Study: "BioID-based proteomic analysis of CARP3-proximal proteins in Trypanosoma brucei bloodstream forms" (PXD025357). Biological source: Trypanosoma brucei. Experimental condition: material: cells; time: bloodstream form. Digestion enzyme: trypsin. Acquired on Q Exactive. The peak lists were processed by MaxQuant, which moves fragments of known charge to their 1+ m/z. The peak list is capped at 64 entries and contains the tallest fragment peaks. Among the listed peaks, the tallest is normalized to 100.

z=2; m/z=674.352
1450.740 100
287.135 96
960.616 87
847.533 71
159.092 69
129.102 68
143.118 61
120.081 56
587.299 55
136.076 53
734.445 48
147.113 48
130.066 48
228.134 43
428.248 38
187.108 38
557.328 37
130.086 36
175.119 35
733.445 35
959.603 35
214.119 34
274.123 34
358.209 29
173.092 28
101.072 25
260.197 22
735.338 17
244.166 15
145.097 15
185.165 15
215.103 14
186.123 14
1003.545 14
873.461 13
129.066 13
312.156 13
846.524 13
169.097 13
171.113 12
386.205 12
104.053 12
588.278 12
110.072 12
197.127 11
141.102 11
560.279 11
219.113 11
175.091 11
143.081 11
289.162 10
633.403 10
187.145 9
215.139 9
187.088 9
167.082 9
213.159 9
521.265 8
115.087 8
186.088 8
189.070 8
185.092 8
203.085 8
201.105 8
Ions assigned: {"y1": 147.113, "y5": 587.299, "y9": 1003.545, "b2": 203.085, "b3": 274.123, "y1-H2O": 129.102, "y1-NH3": 130.086, "a2": 175.091, "immonium M": 104.053, "immonium F": 120.081}
Best match: MAAAGFIVPDVEK - probable, 90%
PTMs: none
Chemical formula: C61H98N14O18S
Theoretical neutral mass: 1346.6904 Da
Protein: Eukaryotic translation initiation factor 5B (28H13.240, Q586X2)
Protein positions: 101-113
Organism: Trypanosoma brucei
Order not shown by the fragments: M1-A2, G5-V8, P9-E12